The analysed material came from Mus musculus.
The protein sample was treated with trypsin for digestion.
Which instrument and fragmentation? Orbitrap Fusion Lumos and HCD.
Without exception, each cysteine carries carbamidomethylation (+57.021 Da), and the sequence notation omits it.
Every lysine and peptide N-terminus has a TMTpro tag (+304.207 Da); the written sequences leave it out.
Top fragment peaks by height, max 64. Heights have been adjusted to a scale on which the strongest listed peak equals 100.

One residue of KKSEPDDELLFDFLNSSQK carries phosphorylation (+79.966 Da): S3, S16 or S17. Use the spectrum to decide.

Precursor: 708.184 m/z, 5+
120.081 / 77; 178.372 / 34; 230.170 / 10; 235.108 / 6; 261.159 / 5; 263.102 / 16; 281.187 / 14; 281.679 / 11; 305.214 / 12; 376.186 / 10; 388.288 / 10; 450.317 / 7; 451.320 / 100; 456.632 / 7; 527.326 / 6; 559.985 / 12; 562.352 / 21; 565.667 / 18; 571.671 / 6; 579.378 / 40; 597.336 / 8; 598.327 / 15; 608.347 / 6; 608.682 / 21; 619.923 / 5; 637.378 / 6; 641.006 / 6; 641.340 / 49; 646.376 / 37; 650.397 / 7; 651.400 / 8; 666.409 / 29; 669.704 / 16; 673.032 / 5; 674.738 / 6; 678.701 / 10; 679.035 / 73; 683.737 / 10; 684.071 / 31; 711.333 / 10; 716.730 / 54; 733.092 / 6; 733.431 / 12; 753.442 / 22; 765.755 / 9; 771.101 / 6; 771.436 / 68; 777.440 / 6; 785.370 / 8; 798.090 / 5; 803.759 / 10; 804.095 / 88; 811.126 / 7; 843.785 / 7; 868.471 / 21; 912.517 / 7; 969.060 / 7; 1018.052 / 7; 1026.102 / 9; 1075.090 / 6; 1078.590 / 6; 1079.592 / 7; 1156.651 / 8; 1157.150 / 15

The modification is placed on S3, which gives KKS[Phospho]EPDDELLFDFLNSSQK. The assignment to S3 agrees with b9+++ at 679.035, b10+++ at 716.730 and b12+++ at 804.095, while the assignment to S16 does not. b9+++ at 679.035, b10+++ at 716.730 and b12+++ at 804.095 will fit S3 but will not fit S17.

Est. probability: 99%
Annotation: F immonium = 120.081, int. FD-CO = 235.108, int. LF = 261.159, int. FD = 263.102, y2-NH3++ = 281.679, intact tag = 305.214, int. LFD = 376.186, y1+ = 451.320, b6+++ = 559.985, y2-NH3+ = 562.352, y2+ = 579.378, b7+++ = 598.327, b3-H3PO4++ = 619.923, b8+++ = 641.340, y3+ = 666.409, b9+++ = 679.035, b10+++ = 716.730, b4++ = 733.431, y4+ = 753.442, b11+++ = 765.755, b12+++ = 804.095, b8-H3PO4++ = 912.517, b9-H3PO4++ = 969.060, b9++ = 1018.052, b12-H3PO4++ = 1156.651, b12-H3PO4++ M+1 = 1157.150